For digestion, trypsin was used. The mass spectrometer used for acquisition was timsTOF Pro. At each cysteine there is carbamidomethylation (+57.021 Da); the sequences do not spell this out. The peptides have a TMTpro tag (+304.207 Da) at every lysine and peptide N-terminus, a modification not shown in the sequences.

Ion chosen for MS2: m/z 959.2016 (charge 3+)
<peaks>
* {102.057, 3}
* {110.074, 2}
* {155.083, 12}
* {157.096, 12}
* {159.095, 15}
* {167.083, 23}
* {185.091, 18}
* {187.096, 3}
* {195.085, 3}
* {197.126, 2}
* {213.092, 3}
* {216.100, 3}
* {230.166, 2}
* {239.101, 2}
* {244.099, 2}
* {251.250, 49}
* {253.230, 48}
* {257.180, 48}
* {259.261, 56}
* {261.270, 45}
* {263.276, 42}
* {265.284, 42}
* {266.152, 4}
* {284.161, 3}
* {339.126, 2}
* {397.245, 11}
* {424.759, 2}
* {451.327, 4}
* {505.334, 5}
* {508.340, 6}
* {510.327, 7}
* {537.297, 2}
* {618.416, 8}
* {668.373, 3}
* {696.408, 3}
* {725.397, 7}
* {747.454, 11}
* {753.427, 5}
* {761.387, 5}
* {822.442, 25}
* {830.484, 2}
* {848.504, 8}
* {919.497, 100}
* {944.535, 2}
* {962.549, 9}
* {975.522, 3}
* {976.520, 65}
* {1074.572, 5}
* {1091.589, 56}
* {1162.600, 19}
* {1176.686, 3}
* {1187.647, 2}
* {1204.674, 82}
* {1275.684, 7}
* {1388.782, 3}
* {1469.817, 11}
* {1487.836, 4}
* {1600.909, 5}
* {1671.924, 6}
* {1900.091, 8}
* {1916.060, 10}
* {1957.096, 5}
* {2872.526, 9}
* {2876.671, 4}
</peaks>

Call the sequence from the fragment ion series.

Neutral mass 2874.583 Da (precursor m/z 959.2016, 3+).

y series, read from the C-terminus, beginning at water plus a proton (19.018):
y2 508.340: +489.322 = a gap that may be G + K(+304.21) (this step gives no order)
y3 668.373: +160.033 = C(+57.02)
y4 725.397: +57.024 = G
y5 822.442: +97.045 = P
y6 919.497: +97.055 = P
y7 976.520: +57.023 = G
y8 1162.600: +186.080 = W
y9 1275.684: +113.084 = L/I
y ion 1671.924: +396.240 = a gap, left open
Remaining mass between the last y ion and MH+: 1203.67 = a gap, left open

The b series is read from the N-terminus and starts from a proton (1.007):
b2 505.334: +504.327 = a gap that may be L/I + S, or T + V, after taking off the terminal +304.21 (this step gives no order)
b3 618.416: +113.082 = L/I
b4 747.454: +129.038 = E
b5 848.504: +101.050 = T
b6 962.549: +114.045 = N
b7 1091.589: +129.040 = E
b8 1204.674: +113.085 = L/I
b ion 1487.836: +283.162 = a gap, left open
b ion 1600.909: +113.073 = L/I
b ion 1900.091: +299.182 = a gap that may be L/I + W (this step gives no order)
b ion 1957.096: +57.005 = G

From these steps alone: {504.327}LETNEL{283.162}LLWGPPGC{489.322}. Leu and Ile weigh the same, so both are written L.

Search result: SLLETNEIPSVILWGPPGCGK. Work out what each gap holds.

Gap 504.327 -> [TMTpro]-SL (504.323)
Gap 283.162 -> PSV (283.153)
Gap 489.322 -> GK[TMTpro] (489.324)
The peptide's calculated mass is 2874.581 Da.

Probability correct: 99%
Assigned peaks:
* 155.083 = internal GP
* 157.096 = internal PS-28
* 167.083 = internal PS-18
* 185.091 = internal PS
* 216.100 = internal TN
* 266.152 = internal PSV-18
* 284.161 = internal PSV
* 397.245 = internal IPSV
* 505.334 = b2
* 508.340 = y2
* 510.327 = internal PSVIL
* 618.416 = b3
* 668.373 = y3
* 696.408 = internal PSVILW
* 725.397 = y4
* 747.454 = b4
* 822.442 = y5
* 830.484 = b5-18
* 848.504 = b5
* 919.497 = y6
* 944.535 = b6-18
* 962.549 = b6
* 976.520 = y7
* 1074.572 = b7-17
* 1091.589 = b7
* 1162.600 = y8
* 1176.686 = a8
* 1187.647 = b8-17
* 1204.674 = b8
* 1275.684 = y9
* 1469.817 = b11-18
* 1487.836 = b11
* 1600.909 = b12
* 1671.924 = y13
* 1900.091 = b14
* 1957.096 = b15